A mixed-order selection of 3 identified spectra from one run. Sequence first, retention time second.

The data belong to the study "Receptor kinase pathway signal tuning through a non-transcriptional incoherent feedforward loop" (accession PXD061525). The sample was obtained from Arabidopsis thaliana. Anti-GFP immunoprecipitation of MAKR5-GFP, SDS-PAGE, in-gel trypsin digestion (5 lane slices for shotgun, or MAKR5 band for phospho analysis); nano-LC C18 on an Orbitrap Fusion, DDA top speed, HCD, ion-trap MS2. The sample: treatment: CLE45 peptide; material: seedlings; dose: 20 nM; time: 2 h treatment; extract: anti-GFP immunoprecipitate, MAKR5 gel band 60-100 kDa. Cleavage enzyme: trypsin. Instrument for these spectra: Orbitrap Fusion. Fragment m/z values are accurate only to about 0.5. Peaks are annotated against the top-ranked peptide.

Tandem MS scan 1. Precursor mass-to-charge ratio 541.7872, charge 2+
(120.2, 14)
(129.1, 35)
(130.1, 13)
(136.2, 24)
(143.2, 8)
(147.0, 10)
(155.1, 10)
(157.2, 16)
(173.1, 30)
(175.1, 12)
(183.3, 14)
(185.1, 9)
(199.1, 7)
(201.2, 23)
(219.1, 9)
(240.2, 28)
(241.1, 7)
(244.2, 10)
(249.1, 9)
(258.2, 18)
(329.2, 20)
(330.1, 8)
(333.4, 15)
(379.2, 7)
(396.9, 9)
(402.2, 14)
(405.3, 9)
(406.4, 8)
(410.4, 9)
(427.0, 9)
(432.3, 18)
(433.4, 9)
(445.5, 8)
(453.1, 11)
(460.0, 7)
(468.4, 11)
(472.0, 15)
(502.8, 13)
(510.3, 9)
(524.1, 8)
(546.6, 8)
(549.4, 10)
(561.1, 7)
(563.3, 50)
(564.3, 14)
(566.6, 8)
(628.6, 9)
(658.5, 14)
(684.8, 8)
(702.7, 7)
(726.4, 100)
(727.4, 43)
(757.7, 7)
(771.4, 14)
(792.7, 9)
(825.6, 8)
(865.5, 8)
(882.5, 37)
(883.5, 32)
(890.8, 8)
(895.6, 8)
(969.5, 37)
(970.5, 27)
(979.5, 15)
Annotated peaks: 175.1 is y1 +R; 432.3 is y4 +VSA; 563.3 is y5 +M; 726.4 is y6 +Y; 825.6 is y7 +V; 882.5 is y8 +G; 969.5 is y9 +S; 201.2 is b2 +LS; 258.2 is b3 +G; 157.2 is y1-H2O; 865.5 is y8-NH3; 240.2 is b3-H2O; 173.1 is a2; 329.2 is a4; 136.2 is immonium Y; 564.3 is y5 isotope; 727.4 is y6 isotope; 970.5 is y9 isotope
Putative peptide: LSGVYMVSAR
Confidence in the match: almost certain, 99%
Lower-ranked matches: n/a
Recorded at 31.4 min

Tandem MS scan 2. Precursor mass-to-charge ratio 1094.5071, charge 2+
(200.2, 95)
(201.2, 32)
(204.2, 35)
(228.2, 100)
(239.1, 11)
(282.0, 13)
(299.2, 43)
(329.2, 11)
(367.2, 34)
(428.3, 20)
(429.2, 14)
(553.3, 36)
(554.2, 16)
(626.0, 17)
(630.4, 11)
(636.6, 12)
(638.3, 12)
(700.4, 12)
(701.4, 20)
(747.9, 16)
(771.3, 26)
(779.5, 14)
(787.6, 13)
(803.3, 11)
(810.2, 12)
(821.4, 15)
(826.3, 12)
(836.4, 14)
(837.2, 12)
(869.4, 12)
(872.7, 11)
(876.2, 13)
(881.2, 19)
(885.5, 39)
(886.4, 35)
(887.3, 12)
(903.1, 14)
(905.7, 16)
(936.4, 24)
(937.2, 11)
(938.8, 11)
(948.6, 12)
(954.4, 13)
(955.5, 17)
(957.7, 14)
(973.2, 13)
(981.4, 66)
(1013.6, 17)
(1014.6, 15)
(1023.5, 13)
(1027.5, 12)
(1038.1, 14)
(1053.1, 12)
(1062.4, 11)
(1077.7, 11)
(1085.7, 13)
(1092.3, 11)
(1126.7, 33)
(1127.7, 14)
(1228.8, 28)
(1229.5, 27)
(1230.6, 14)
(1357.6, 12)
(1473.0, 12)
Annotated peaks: 204.2 is y2 +GK; 367.2 is y3 +Y; 553.3 is y5 +GE; 771.3 is y7 +AF; 885.5 is y8 +N; 1013.6 is y9 +K; 1126.7 is y10 +L; 881.2 is y16++; 981.4 is y18++ +AE; 228.2 is b2 +NL; 299.2 is b3 +A; 428.3 is b4 +E; 1062.4 is b10; 200.2 is a2; 700.4 is y6 or b7-NH3; 1085.7 is precursor-H2O++; 554.2 is y5 isotope; 1127.7 is y10 isotope
Putative peptide: NLAESTTDDDLKNAFGEYGK
Confidence in the match: almost certain, 99%
Lower-ranked matches: n/a
Recorded at 35.4 min

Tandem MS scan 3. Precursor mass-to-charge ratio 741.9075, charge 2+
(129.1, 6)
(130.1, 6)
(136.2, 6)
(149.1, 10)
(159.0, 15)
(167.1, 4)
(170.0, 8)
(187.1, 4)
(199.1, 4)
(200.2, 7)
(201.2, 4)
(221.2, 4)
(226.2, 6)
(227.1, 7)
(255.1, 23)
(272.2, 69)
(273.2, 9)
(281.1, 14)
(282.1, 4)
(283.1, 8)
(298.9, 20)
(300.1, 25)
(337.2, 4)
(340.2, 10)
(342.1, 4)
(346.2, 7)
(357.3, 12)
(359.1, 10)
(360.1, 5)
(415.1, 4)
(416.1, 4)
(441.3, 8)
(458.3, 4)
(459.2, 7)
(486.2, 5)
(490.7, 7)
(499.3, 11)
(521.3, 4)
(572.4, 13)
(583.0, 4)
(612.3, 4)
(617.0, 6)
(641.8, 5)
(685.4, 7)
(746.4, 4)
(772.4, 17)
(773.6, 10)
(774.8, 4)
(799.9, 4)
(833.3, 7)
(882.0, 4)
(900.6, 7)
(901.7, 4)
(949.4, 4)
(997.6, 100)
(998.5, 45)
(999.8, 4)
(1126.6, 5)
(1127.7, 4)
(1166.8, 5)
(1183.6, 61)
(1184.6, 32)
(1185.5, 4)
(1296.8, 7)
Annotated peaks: 346.2 is y3 +NGR; 459.2 is y4 +I; 572.4 is y5 +L; 685.4 is y6 +L; 772.4 is y7 +S; 900.6 is y8 +Q; 997.6 is y9 +P; 499.3 is y9++; 1126.6 is y10 +E; 1183.6 is y11 +G; 1296.8 is y12 +I; 300.1 is b2 +WI; 357.3 is b3 +G; 486.2 is b4 +E; 441.3 is y4-H2O; 340.2 is b3-NH3; 272.2 is a2; 458.3 is a4; 773.6 is y7 isotope; 901.7 is y8 isotope; 998.5 is y9 isotope; 1184.6 is y11 isotope
Putative peptide: WIGEPQSLLINGR
Confidence in the match: almost certain, 99%
Lower-ranked matches: n/a
Recorded at 40.3 min